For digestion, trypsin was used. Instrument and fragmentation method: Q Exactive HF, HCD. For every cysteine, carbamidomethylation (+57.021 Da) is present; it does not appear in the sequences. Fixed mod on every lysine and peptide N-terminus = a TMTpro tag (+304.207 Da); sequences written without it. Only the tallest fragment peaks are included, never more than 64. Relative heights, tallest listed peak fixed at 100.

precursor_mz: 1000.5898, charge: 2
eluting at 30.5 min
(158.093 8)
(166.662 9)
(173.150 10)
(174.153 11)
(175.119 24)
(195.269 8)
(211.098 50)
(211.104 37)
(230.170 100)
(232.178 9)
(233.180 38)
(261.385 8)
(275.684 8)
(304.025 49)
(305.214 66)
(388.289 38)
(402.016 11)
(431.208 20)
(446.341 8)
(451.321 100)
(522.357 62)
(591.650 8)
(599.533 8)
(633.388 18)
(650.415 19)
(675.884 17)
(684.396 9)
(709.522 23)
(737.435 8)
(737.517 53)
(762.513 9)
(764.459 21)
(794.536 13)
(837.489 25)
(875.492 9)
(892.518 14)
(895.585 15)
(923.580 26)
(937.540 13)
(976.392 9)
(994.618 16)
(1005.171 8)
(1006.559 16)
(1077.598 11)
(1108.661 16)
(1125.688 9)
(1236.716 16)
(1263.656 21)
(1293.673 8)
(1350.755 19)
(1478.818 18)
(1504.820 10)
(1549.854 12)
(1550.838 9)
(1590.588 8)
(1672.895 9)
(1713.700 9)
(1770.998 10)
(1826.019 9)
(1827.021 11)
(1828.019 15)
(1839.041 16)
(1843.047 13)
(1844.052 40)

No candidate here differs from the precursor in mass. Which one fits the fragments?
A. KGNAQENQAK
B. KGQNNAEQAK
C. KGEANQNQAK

C. The number of matched b and y ions is 12 for A, 10 for B and 18 for C.

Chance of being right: 99%
Annotation:
m/z 451.32: y1
m/z 522.36: y2
m/z 650.42: y3
m/z 764.46: y4
m/z 892.52: y5
m/z 1006.56: y6
m/z 1077.60: y7
m/z 1263.66: y9
m/z 737.52: b1
m/z 794.54: b2
m/z 923.58: b3
m/z 994.62: b4
m/z 1108.66: b5
m/z 1236.72: b6
m/z 1350.76: b7
m/z 675.88: b7²⁺
m/z 1478.82: b8
m/z 1549.85: b9
m/z 633.39: y3-NH3
m/z 875.49: y5-NH3
m/z 709.52: a1
m/z 895.59: a3
m/z 305.21: intact tag